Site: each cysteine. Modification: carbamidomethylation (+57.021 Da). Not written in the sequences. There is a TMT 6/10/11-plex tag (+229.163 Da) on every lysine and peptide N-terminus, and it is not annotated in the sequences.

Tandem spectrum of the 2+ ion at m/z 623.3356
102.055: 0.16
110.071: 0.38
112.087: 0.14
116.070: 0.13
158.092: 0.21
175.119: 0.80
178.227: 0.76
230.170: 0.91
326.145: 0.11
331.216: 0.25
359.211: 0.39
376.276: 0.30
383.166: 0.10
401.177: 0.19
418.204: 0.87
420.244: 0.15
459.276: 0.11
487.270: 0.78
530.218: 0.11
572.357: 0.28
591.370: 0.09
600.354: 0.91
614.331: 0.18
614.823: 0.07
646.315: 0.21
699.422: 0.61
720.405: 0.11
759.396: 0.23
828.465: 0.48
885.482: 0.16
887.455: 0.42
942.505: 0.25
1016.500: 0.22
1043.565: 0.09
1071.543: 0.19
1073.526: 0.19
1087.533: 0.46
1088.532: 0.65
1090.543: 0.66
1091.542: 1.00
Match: EQLVEGGER
How sure: almost certain
Molecular formula: C49[13C]4H89N14[15N]O19 | Precursor error: +0.2 ppm | Share of listed intensity explained: 62% | Backbone bonds with an ion: 8 of 8 | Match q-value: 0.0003 | Protein: Vezatin (Vezt, Q5XI52) | Protein's organism: Rattus norvegicus | Residues whose order the peaks leave open: none
Marked peaks: 230.170 -> whole tag, 600.354 -> b3, 418.204 -> y4, 175.119 -> y1, 487.270 -> b2, 699.422 -> b4, 828.465 -> b5, 887.455 -> y8, 359.211 -> b1, 572.357 -> a3, 942.505 -> b7, 331.216 -> a1, 759.396 -> y7, 158.092 -> y1-NH3, 646.315 -> y6, 401.177 -> y4-NH3, 1071.543 -> b8, 614.331 -> p-H2O^2+, 885.482 -> b6, 102.055 -> immonium E, 112.087 -> immonium R-NH3, 530.218 -> y5-NH3, 459.276 -> a2, 614.823 -> p-NH3^2+

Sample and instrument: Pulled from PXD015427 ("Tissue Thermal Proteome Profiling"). Sample origin: Rattus norvegicus. Protein cleavage by trypsin. Run on Q Exactive, fragmented with HCD.